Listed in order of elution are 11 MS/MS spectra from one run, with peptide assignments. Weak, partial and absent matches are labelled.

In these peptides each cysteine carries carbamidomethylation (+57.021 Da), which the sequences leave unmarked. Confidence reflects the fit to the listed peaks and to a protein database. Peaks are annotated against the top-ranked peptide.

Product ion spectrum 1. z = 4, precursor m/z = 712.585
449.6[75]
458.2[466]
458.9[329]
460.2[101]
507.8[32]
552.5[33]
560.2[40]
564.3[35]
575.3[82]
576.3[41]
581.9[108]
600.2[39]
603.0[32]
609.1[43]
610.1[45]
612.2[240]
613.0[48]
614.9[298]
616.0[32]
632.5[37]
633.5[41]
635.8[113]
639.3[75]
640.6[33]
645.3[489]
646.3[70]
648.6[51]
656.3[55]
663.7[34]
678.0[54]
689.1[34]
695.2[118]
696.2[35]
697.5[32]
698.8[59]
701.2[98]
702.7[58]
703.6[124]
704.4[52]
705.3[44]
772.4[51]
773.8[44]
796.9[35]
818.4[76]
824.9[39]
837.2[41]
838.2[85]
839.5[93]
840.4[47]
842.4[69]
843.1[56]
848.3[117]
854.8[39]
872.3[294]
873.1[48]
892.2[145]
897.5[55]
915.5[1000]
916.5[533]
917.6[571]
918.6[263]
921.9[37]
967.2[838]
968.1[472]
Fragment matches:
y4: 460.2
y5: 575.3
y6: 703.6
y7: 818.4
y8: 915.5
y8^2+: 458.2
b16^2+: 917.6
b16^3+: 612.2
b17^2+: 967.2
b17^3+: 645.3
y5 13C: 576.3
y6 13C: 704.4
y8 13C: 916.5
Leading candidate: VDHRGLTFQQN[Deamidated]ASSMCVPDQDTAIR
Est. probability: 0.35
Other possibilities: VDHRGLTFQ[Deamidated]QNASSMCVPDQDTAIR (0.20); VDHRGLTFQQ[Deamidated]NASSMCVPDQDTAIR (0.15)

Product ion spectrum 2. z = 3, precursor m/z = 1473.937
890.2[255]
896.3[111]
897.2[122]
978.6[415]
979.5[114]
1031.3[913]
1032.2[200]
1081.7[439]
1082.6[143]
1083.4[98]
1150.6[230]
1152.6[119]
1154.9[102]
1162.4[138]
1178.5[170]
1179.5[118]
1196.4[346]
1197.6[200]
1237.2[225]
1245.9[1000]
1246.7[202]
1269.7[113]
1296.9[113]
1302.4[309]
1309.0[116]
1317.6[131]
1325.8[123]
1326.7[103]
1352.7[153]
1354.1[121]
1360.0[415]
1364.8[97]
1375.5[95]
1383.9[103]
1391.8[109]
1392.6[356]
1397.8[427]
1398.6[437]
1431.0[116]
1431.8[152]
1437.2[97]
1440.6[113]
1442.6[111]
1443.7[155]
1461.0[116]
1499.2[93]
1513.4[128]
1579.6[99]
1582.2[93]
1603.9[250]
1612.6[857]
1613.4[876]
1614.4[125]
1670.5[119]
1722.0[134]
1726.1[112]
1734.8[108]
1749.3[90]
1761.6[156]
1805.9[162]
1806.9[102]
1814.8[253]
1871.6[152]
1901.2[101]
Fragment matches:
y8: 978.6
y10: 1150.6
y12: 1442.6
y13: 1579.6
y20^2+: 1162.4
y22^2+: 1245.9
y25^2+: 1440.6
y28^2+: 1612.6
y29^2+: 1670.5
y30^2+: 1734.8
y31^2+: 1814.8
y32^2+: 1871.6
y33^3+: 1302.4
y35^3+: 1360.0
b10: 1196.4
b30^2+: 1722.0
b10-H2O: 1178.5
y19^2+ or b9: 1081.7
y8 13C: 979.5
b10-H2O 13C: 1179.5
Leading candidate: LDDGDYLCEDGCQNNCPACTPGQAQ[Deamidated]HYEGDRLCGMLTK
Est. probability: 0.35
Other possibilities: LDDGDYLCEDGCQNNCPACTPGQ[Deamidated]AQHYEGDRLCGMLTK (0.30); LDDGDYLCEDGCQNN[Deamidated]CPACTPGQAQHYEGDRLCGMLTK (0.05)

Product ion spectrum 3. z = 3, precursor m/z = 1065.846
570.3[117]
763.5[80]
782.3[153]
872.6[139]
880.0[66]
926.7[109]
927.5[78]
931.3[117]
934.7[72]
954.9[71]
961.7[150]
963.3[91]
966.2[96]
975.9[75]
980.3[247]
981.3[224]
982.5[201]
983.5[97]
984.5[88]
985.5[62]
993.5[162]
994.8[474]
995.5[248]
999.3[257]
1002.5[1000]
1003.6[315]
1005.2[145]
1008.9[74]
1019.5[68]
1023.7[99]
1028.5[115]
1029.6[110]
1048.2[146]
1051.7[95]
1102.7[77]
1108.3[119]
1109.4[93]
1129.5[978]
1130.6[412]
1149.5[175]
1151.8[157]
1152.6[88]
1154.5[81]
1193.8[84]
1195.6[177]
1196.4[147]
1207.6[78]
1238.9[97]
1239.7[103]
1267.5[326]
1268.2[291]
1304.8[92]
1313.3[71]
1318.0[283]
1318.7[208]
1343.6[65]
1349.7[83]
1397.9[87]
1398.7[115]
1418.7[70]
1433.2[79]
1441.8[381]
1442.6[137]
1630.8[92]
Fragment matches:
y6: 570.3
y13^2+: 763.5
y16^2+: 931.3
y18^2+: 994.8
y19^2+: 1051.7
y22^2+: 1195.6
y24^2+: 1267.5
y25^2+: 1318.0
y27^2+: 1441.8
y27^3+: 961.7
y28^3+: 999.3
b10: 980.3
b12: 1207.6
b24-H2O^2+: 1304.8
Leading candidate: VTISCTGSSSNIGAGYDVHWYQQ[Deamidated]LPGTAPK
Est. probability: 0.40
Other possibilities: VTISCTGSSSNIGAGYDVHWYQ[Deamidated]QLPGTAPK (0.35)

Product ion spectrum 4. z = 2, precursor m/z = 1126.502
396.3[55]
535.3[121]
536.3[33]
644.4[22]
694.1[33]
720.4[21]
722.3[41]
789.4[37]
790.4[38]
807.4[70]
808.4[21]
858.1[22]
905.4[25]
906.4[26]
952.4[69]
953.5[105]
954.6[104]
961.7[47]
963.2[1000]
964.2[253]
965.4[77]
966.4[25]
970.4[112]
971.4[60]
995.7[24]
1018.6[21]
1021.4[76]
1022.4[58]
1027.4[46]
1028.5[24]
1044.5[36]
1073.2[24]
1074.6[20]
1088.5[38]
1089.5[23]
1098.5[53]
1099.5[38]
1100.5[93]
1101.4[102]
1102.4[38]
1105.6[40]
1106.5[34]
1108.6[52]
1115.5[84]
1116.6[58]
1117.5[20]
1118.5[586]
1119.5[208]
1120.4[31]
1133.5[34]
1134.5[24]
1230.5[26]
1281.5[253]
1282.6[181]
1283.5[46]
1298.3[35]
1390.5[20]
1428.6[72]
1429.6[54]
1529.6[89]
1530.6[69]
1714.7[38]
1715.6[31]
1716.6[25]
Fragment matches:
y4: 535.3
y9: 1021.4
y10: 1118.5
y11: 1281.5
y12: 1428.6
y13: 1529.6
y15: 1714.7
y17^2+: 963.2
y18^2+: 1044.5
b6: 722.3
b8: 970.4
b9: 1133.5
b10: 1230.5
y10-H2O: 1100.5
y10-NH3: 1101.4
b8-H2O: 952.4
b8-NH3: 953.5
b9-H2O: 1115.5
a3: 396.3
a9: 1105.6
y4 13C: 536.3
b8 13C: 971.4
y9 13C: 1022.4
y10-NH3 13C: 1102.4
y10 13C: 1119.5
b9 13C: 1134.5
y11 13C: 1282.6
y12 13C: 1429.6
y13 13C: 1530.6
y15 13C: 1715.6
Leading candidate: YYPLGQTFYPGPGCDSLCR with an M+1 precursor
Est. probability: 0.90
Other possibilities: none
Share of listed intensity explained: 72%
Protein: IgGFc-binding protein (FCGBP, Q9Y6R7)

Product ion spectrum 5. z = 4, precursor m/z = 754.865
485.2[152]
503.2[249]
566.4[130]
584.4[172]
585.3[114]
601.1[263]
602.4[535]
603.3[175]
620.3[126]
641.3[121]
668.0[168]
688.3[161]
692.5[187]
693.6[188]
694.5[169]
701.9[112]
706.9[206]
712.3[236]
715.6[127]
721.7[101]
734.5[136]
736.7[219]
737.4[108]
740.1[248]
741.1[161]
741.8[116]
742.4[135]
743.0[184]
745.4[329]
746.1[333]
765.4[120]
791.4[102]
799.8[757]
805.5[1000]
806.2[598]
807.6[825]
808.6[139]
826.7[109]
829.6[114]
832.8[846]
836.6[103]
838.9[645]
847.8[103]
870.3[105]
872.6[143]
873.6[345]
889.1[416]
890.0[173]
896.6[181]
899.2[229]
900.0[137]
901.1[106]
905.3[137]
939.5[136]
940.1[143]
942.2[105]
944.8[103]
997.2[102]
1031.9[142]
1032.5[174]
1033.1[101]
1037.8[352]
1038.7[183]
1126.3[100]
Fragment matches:
y6: 641.3
y13^2+: 807.6
y14^2+: 889.1
y19^2+: 1126.3
y20^3+: 805.5
b5: 503.2
b6: 602.4
b7: 765.4
b13^2+: 701.9
b5-H2O: 485.2
y15^2+ or a9: 939.5
b6 13C: 603.3
Leading candidate: SSQSLVYSDGNTYLNWFQQRPGQSPR with an M+1 precursor
Est. probability: 0.70
Other possibilities: SSQSLVYSDGNTYLN[Deamidated]WFQQRPGQSPR (0.05)

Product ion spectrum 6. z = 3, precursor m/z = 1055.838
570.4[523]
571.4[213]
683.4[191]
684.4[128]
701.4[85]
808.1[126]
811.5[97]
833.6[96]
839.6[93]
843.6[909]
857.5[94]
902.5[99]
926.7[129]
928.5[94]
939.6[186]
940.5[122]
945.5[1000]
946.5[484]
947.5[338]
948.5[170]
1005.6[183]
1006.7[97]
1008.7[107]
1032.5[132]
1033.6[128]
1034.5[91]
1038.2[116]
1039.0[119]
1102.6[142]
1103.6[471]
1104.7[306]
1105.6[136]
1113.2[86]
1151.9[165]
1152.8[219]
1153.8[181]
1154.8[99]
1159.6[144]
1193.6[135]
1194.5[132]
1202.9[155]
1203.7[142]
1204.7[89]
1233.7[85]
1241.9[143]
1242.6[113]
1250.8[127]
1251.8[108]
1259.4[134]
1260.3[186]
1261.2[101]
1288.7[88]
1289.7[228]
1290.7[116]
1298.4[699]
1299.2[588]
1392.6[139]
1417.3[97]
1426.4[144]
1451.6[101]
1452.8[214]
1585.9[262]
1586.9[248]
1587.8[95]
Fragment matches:
y6: 570.4
y7: 683.4
y8: 811.5
y10: 1103.6
y11: 1289.7
y12: 1452.8
b12: 1193.6
b15: 1451.6
b16^2+: 808.1
b17^2+: 857.5
b23^2+: 1298.4
b26^2+: 1426.4
b26-H2O^2+: 1417.3
y6 13C: 571.4
y10 13C: 1104.7
y11 13C: 1290.7
Leading candidate: VTISCSGSSSNIGSNYVYWYQ[Deamidated]QLPGTAPK
Est. probability: 0.35
Other possibilities: VTISCSGSSSNIGSN[Deamidated]YVYWYQQLPGTAPK (0.20); VTISCSGSSSN[Deamidated]IGSNYVYWYQQLPGTAPK (0.15)

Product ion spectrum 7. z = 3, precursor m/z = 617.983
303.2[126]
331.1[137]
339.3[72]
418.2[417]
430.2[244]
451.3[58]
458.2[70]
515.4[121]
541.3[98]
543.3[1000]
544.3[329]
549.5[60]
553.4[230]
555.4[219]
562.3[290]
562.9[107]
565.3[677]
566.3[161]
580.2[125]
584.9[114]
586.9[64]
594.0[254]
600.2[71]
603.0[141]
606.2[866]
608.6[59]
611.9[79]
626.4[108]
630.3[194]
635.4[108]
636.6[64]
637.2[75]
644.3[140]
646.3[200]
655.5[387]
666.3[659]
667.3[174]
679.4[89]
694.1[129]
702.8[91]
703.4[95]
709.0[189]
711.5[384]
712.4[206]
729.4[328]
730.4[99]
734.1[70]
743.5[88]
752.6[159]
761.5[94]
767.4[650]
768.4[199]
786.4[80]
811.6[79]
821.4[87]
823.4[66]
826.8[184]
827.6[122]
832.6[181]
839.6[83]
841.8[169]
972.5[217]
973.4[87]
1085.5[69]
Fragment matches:
y3: 303.2
y4: 418.2
y5: 565.3
y6: 666.3
y7: 767.4
y11^2+: 562.3
y12^2+: 611.9
y13^2+: 655.5
y15^2+: 761.5
y16^2+: 841.8
b3: 331.1
b4: 430.2
b6: 630.3
b7: 729.4
b8: 786.4
b10: 972.5
b11: 1085.5
b12^2+: 594.0
b13^2+: 644.3
b17^2+: 839.6
y11-H2O^2+: 553.4
y12-H2O^2+: 603.0
y16-H2O^2+: 832.6
b12-H2O^2+: 584.9
b13-H2O^2+: 635.4
b14-H2O^2+: 709.0
b5 or b11^2+: 543.3
y5 13C: 566.3
y6 13C: 667.3
b7 13C: 730.4
b10 13C: 973.4
Leading candidate: GLCVLSVGAN[Deamidated]LTTFDGAR
Est. probability: 0.98
Other possibilities: none
Share of listed intensity explained: 62%
Protein: IgGFc-binding protein (FCGBP, Q9Y6R7)
Protein positions: 5233-5250

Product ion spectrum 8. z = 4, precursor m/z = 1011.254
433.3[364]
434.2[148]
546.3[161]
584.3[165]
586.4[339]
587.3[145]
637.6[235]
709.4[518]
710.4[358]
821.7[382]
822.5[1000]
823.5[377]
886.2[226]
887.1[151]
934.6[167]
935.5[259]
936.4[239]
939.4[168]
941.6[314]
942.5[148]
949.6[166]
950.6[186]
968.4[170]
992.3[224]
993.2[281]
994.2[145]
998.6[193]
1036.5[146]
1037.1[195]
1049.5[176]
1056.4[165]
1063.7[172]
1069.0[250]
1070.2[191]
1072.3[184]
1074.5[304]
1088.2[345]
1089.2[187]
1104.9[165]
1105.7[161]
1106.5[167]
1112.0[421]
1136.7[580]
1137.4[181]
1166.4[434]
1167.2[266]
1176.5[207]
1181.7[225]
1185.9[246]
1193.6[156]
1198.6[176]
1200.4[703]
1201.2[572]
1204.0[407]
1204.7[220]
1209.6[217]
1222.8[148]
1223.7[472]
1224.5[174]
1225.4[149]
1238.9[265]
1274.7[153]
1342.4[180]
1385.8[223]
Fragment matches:
y4: 433.3
y5: 546.3
y6: 709.4
y7: 822.5
y8: 935.5
y11^2+: 637.6
y16^2+: 886.2
y19^2+: 1088.2
y21^2+: 1238.9
b16^2+: 934.6
b19^2+: 1136.7
b20^2+: 1200.4
b28^3+: 1074.5
b29^3+: 1112.0
b30^3+: 1166.4
b31^3+: 1204.0
b18-H2O^2+: 1063.7
y4 13C: 434.2
y7 13C: 823.5
Leading candidate: SSQSLLHSN[Deamidated]GYN[Deamidated]YLDWYLQKPGQSPQLLIYLGSNR
Est. probability: 0.20
Other possibilities: SSQSLLHSN[Deamidated]GYNYLDWYLQ[Deamidated]KPGQSPQLLIYLGSNR (0.20); SSQ[Deamidated]SLLHSN[Deamidated]GYNYLDWYLQKPGQSPQLLIYLGSNR (0.10); SSQSLLHSN[Deamidated]GYNYLDWYLQKPGQSPQLLIYLGSN[Deamidated]R (0.10)

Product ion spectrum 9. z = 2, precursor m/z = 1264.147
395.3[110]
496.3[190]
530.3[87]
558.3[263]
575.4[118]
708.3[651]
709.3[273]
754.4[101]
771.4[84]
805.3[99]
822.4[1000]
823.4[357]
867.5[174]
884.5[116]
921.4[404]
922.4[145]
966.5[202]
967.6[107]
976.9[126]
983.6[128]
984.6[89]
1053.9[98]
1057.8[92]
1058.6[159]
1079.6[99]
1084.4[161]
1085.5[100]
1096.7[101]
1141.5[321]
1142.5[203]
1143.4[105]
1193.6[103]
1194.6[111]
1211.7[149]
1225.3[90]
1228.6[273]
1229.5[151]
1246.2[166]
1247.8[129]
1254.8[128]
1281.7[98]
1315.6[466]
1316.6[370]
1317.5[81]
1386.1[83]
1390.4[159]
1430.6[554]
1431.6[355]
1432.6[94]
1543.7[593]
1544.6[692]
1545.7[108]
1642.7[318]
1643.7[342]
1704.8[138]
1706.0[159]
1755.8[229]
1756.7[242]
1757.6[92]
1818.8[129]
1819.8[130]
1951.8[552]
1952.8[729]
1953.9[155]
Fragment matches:
y4: 496.3
y6: 708.3
y8: 922.4
y10: 1142.5
y11: 1229.5
y12: 1316.6
y13: 1431.6
y14: 1544.6
y15: 1643.7
y15^2+: 822.4
y18: 1952.8
y18^2+: 976.9
y19^2+: 1058.6
b5: 575.4
b7: 771.4
b8: 884.5
b9: 983.6
b10: 1096.7
b11: 1211.7
b16: 1704.8
y7-H2O: 805.3
b4-NH3: 395.3
b5-NH3: 558.3
b7-NH3: 754.4
b8-NH3: 867.5
b9-NH3: 966.5
b10-NH3: 1079.6
b11-H2O: 1193.6
b11-NH3: 1194.6
b12-NH3: 1281.7
y6 13C: 709.3
b9-NH3 13C: 967.6
b9 13C: 984.6
y10 13C: 1143.4
y12 13C: 1317.5
y13 13C: 1432.6
y14 13C: 1545.7
b16 13C: 1706.0
y18 13C: 1953.9
Leading candidate: QIGLYPVLVIDSSGYVN[Deamidated]PN[Deamidated]YTGR
Est. probability: 0.50
Other possibilities: QIGLYPVLVIDSSGYVNPN[Deamidated]YTGR with an M+1 precursor (0.40)
Protein: Polymeric immunoglobulin receptor (PIGR, P01833)
Protein positions: 168-190

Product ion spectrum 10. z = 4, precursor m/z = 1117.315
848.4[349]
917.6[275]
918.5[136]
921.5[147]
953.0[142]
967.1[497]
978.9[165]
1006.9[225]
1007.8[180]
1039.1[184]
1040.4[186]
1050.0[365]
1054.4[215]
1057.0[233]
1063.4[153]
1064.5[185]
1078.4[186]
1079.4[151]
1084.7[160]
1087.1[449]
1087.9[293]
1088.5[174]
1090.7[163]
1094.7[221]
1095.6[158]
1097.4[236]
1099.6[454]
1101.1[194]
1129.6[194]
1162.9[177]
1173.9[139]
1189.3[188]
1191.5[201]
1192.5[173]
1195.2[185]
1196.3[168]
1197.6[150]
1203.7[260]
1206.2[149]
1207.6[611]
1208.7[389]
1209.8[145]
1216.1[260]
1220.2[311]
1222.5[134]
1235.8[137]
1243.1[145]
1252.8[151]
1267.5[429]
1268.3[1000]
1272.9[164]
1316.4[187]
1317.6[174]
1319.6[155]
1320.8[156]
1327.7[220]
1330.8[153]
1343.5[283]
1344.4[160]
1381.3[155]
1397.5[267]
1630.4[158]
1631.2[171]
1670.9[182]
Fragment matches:
y11: 1207.6
y12: 1320.8
y23^2+: 1267.5
y25^2+: 1397.5
b9: 1054.4
b16^2+: 917.6
b17^2+: 967.1
b28^3+: 1050.0
b29^2+: 1630.4
y11 13C: 1208.7
Leading candidate: VDHRGLTFQQN[Deamidated]ASSMCVPDQDTAIRVFAIPPSFASIFLTK
Est. probability: 0.30
Other possibilities: VDHRGLTFQQ[Deamidated]NASSMCVPDQDTAIRVFAIPPSFASIFLTK (0.20); VDHRGLTFQ[Deamidated]QNASSMCVPDQDTAIRVFAIPPSFASIFLTK (0.15); VDHRGLTFQQNASSMCVPDQ[Deamidated]DTAIRVFAIPPSFASIFLTK (0.05)

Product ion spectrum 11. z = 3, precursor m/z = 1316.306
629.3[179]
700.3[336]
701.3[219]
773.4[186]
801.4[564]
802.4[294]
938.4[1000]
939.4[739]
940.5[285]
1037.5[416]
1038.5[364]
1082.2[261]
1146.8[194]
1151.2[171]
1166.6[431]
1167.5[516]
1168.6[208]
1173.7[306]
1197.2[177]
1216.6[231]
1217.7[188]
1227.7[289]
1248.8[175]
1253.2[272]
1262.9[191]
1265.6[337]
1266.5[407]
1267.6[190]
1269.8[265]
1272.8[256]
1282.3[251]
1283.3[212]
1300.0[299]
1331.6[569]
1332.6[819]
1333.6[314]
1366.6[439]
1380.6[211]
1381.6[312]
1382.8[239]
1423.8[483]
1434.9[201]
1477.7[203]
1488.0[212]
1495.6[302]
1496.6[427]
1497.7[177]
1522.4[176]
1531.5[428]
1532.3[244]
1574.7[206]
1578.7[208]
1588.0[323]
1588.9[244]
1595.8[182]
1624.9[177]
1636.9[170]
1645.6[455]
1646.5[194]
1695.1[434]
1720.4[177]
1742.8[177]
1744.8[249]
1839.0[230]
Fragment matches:
y6: 701.3
y8: 939.4
y9: 1038.5
y10: 1167.5
y11: 1266.5
y12: 1381.6
y13: 1496.6
y14: 1595.8
y15: 1742.8
y18^2+: 1082.2
y23^2+: 1366.6
y24^2+: 1423.8
y25^2+: 1488.0
y26^2+: 1531.5
y27^2+: 1588.0
y28^2+: 1645.6
y29^2+: 1695.1
y30^2+: 1744.8
b7: 773.4
b11: 1216.6
b12: 1331.6
y14-NH3 or y27-H2O^2+: 1578.7
y8 13C: 940.5
y10 13C: 1168.6
b11 13C: 1217.7
y11 13C: 1267.6
y12 13C: 1382.8
y13 13C: 1497.7
Leading candidate: VTCVVVDISKDDPEVQFSWFVDDVEVHTAQTQ[Deamidated]PR
Est. probability: 0.35
Other possibilities: VTCVVVDISKDDPEVQFSWFVDDVEVHTAQ[Deamidated]TQPR (0.35)

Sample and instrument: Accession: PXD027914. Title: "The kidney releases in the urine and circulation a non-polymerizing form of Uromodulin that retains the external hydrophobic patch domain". Organism of origin: Homo sapiens. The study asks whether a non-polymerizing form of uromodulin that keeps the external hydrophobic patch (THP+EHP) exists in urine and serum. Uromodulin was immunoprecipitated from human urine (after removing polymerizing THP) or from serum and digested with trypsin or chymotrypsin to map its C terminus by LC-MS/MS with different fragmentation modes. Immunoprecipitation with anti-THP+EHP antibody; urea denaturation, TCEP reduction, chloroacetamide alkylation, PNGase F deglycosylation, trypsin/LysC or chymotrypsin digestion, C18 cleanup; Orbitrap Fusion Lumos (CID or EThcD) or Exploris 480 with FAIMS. Conditions of this sample: method: Orbitrap Fusion Lumos, trypsin digest, CID. Proteolytic enzyme: trypsin. The data were collected using CID fragmentation. Fragment masses are of low resolution, good to about 0.5 m/z.